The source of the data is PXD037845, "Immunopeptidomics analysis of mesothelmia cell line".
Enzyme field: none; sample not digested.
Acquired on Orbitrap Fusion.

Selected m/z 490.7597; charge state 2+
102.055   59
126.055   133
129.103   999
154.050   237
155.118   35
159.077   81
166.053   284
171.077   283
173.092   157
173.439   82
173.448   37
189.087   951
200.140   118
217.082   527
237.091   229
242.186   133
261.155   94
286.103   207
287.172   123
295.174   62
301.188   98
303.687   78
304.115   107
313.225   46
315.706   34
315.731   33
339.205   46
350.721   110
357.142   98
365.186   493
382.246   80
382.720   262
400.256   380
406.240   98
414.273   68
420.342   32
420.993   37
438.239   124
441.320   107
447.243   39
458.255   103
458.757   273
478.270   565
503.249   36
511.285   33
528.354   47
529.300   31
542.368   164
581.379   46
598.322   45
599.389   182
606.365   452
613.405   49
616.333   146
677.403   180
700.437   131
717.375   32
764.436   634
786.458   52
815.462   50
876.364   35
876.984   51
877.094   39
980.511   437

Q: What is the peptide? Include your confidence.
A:
#1 SESAKIKAM[+15.9949], 99%

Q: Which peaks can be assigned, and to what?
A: 166.053 = y1; 237.091 = y2; 365.186 = y3; 478.270 = y4; 606.365 = y5; 303.687 = y5 2+; 677.403 = y6; 339.205 = y6 2+; 764.436 = y7; 382.720 = y7 2+; 447.243 = y8 2+; 217.082 = b2; 304.115 = b3; 503.249 = b5; 616.333 = b6; 815.462 = b8; 173.092 = y2-CH4SO; 301.188 = y3-CH4SO; 414.273 = y4-CH4SO; 542.368 = y5-CH4SO; 295.174 = y5-NH3 2+; 613.405 = y6-CH4SO; 700.437 = y7-CH4SO; 350.721 = y7-CH4SO 2+; 438.239 = y8-H2O 2+; 286.103 = b3-H2O; 357.142 = b4-H2O; 598.322 = b6-H2O; 189.087 = a2; 458.757 = parent-CH4SO 2+; 980.511 = parent; 159.077 = SA internal; 200.140 = AK internal; 242.186 = KI internal; 287.172 = SAK internal; 313.225 = AKI internal; 400.256 = SAKI internal; 441.320 = AKIK internal; 102.055 = immonium E

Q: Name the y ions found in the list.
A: y1, y2, y3, y4, y5, y6, y7 and y8.

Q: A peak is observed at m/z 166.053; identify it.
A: Assignment for m/z 166.053: y1, i.e. the last residue (M), charge 1+.